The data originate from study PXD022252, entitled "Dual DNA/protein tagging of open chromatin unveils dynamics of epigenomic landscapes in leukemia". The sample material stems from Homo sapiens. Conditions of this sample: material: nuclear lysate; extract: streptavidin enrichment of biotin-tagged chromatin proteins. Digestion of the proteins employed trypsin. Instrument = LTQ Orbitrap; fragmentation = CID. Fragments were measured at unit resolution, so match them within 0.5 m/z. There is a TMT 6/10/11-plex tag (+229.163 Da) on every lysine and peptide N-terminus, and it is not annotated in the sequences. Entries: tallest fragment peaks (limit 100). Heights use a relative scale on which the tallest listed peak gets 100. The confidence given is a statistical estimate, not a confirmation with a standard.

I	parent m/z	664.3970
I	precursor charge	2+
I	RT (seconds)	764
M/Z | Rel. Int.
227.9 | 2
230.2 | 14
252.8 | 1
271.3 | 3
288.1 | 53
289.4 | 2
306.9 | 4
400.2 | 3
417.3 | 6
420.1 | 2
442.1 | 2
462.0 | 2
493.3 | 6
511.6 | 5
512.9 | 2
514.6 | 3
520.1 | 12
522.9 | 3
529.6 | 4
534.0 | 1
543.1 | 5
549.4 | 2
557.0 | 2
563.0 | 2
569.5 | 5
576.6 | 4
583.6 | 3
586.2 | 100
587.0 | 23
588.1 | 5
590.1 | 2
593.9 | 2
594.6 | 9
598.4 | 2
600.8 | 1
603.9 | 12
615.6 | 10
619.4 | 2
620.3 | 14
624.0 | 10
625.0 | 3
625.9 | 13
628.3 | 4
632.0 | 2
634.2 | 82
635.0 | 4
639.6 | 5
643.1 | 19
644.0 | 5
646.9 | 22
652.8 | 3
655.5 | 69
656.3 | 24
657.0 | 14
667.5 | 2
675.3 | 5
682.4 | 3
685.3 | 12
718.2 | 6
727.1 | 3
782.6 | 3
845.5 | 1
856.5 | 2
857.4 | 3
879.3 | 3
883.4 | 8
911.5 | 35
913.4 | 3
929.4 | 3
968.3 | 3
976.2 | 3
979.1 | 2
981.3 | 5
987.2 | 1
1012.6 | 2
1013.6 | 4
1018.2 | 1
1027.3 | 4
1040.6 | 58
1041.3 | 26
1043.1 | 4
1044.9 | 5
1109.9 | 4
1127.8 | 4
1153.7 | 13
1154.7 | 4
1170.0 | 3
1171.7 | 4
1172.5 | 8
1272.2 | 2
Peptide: IVSRPEELR, probability 0.98
Formula: C55[13C]4H103N16[15N]O17; Theoretical neutral mass: 1326.7822 Da; Error: -2.1 ppm; Bonds covered: 6 of 8; Taxon: Homo sapiens; Order not fixed by the main ion series: V2-R4
Annotated peaks: 288.1 (y2) | 417.3 (y3) | 493.3 (y8 2+) | 643.1 (y5) | 644.0 (y5 isotope) | 655.5 (precursor-H2O 2+) | 685.3 (b4) | 782.6 (b5) | 911.5 (b6) | 1040.6 (b7) | 1153.7 (b8) | 1154.7 (b8 isotope)